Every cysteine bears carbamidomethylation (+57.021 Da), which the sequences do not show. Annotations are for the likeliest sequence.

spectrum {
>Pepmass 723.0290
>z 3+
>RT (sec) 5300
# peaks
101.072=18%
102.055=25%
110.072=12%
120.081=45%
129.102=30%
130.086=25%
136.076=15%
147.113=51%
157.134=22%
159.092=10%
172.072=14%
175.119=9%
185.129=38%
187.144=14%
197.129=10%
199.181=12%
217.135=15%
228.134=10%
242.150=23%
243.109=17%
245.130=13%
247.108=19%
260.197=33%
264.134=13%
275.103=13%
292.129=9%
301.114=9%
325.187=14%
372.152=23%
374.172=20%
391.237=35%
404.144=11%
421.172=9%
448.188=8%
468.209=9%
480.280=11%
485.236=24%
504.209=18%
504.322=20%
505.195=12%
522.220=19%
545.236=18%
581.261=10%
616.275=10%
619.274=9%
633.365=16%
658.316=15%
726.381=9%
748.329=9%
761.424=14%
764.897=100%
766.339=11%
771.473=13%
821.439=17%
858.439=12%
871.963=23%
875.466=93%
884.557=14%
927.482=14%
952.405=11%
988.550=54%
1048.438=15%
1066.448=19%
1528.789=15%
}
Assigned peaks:
y1 +K	147.11
y2 +L	260.20
y3 +M	391.24
y4 +I	504.32
y5 +E	633.37
y6 +Q	761.42
y7 +N	875.47
y8 +I	988.55
b2 +QY	292.13
b3 +E	421.17
b4 +T	522.22
b5 +P	619.27
b6 +F	766.34
b8 +EG	952.41
b9 +N	1066.45
y1-H2O	129.10
y1-NH3	130.09
y7-NH3	858.44
b2-NH3	275.10
b3-NH3	404.14
b4-H2O	504.21
b4-NH3	505.20
b6-H2O	748.33
b9-H2O	1048.44
a1	101.07
a2	264.13
int(GN)	172.07
int(PF-CO)	217.14
int(NL)	228.13
int(NQ)	243.11
int(PF)	245.13
int(EGN)	301.11
int(NQE)	372.15
int(PFE)	374.17
int(INQE)	485.24
int(PFEGN)	545.24
int(PFEGNL)	658.32
immonium E	102.06
immonium F	120.08
immonium Y	136.08
Call: QYETPFEGNLINQEIMLK
Chance of being right: 0.99
Other candidates: nothing close
PTMs: none
Formula: C97H151N23O31S
Matched intensity: 66%
Cleavages seen: 15 of 17
Protein match: Tyrosine-protein phosphatase non-receptor type 13 (PTPN13, Q12923)
Residues: 464-481
Neutral mass: 2166.065 Da
Order not shown by the fragments: Q1-Y2, E7-G8

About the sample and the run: Sample from Homo sapiens. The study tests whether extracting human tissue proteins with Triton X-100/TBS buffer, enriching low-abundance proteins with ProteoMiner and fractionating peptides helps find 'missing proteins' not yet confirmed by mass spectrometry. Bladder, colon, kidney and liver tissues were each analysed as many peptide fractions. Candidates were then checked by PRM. Recorded for this sample: material: bladder tissue; method: LC-MS/MS, Q Exactive HF. Protease for the digest: trypsin. Precursors were fragmented using HCD.